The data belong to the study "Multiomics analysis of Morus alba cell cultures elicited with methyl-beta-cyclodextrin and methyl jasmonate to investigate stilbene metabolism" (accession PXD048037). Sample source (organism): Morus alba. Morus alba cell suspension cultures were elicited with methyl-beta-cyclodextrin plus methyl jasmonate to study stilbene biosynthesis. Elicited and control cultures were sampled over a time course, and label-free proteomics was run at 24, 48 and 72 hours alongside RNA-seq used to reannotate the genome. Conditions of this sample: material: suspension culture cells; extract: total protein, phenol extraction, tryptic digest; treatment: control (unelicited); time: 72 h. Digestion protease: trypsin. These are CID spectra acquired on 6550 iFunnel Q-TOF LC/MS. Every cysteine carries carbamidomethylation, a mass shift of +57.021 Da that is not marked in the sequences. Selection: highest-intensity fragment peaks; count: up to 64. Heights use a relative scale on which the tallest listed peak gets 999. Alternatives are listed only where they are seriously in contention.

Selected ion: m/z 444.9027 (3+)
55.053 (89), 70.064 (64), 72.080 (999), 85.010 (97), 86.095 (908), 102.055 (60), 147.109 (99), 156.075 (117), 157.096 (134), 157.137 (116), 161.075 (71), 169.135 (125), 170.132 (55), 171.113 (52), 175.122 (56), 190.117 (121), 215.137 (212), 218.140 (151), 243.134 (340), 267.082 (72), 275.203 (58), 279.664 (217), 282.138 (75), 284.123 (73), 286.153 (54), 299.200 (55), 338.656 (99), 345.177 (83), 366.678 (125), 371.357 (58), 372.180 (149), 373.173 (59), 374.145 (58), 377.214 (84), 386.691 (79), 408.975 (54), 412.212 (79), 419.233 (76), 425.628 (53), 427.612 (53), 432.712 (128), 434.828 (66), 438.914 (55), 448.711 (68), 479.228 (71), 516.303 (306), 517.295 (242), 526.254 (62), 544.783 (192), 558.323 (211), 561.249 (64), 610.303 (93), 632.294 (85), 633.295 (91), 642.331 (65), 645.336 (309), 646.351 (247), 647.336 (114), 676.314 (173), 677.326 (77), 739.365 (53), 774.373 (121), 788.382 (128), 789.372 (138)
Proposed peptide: IMGPNYVPGEKK
Posterior probability: 0.85
Chemical formula: C60H97N15O17S | Precursor error: -3.4 ppm | Share of listed intensity explained: 37% | Cleavages seen: 6 of 11 | Neutral mass: 1331.686 Da | Order not shown by the fragments: G3-Y6, P8-E10
Assigned peaks: 147.109 y1, 275.203 y2, 558.323 y5, 279.664 y5^2, 544.783 y10^2, 610.303 y11^2, 676.314 b6, 284.123 int PGE, 412.212 int PGEK, 70.064 immonium P, 72.080 immonium V, 86.095 immonium L/I, 102.055 immonium E